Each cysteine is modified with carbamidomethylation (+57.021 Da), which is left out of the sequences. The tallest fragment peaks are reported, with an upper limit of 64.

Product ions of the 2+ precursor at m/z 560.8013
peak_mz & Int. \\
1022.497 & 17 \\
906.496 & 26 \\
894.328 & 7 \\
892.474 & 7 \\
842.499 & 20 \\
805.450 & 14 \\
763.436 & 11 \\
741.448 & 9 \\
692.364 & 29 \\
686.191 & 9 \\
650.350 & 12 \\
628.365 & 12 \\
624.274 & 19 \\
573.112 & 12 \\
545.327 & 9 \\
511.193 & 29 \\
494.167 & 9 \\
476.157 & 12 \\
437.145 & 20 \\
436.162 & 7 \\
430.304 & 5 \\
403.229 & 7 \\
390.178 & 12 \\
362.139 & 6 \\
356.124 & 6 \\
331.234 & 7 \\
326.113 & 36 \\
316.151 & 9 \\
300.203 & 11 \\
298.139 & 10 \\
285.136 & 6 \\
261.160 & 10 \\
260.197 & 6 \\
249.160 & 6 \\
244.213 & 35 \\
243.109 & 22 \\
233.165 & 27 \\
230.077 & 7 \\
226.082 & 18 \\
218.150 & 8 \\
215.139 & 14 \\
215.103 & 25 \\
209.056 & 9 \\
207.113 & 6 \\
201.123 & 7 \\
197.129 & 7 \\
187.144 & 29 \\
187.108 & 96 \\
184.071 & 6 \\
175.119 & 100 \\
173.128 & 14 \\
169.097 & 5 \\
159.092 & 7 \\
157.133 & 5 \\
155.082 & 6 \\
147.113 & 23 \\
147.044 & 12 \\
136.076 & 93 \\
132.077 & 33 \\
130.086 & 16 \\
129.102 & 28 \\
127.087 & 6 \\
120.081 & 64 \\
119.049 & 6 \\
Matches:
1) DVTLM(+15.99)DVLAK (confidence 0.99)
Calculated mass: 1119.5846 Da | Precursor mass error: +3.1 ppm | Share of listed intensity explained: 32% | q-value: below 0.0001 | Residues whose order the peaks leave open: D1-V2
Fragment assignments: y1 +K 147.113, y2 +A 218.150, y3 +L 331.234, y4 +V 430.304, y5 +D 545.327, y6 +M(+15.99) 692.364, y7 +L 805.450, y7^2 403.229, y8 +T 906.496, b2 +DV 215.103, b3 +T 316.151, y1-H2O 129.102, y1-NH3 130.086, y2-NH3 201.123, y6-CH4SO 628.365, y7-CH4SO 741.448, y8-CH4SO 842.499, b3-H2O 298.139, a2 187.108, int(M(+15.99)DV) 362.139

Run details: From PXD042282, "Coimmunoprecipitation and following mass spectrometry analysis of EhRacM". Sample source (organism): Entamoeba histolytica HM-1:IMSS. Conditions of this sample: strain: HM-1:IMSS; material: trophozoites; genotype: HA-EhRacM overexpression; treatment: DSP crosslinking; medium: BIS medium; extract: anti-HA co-immunoprecipitation eluate. The proteins underwent trypsin digestion. The peptides were measured on Orbitrap Fusion Lumos.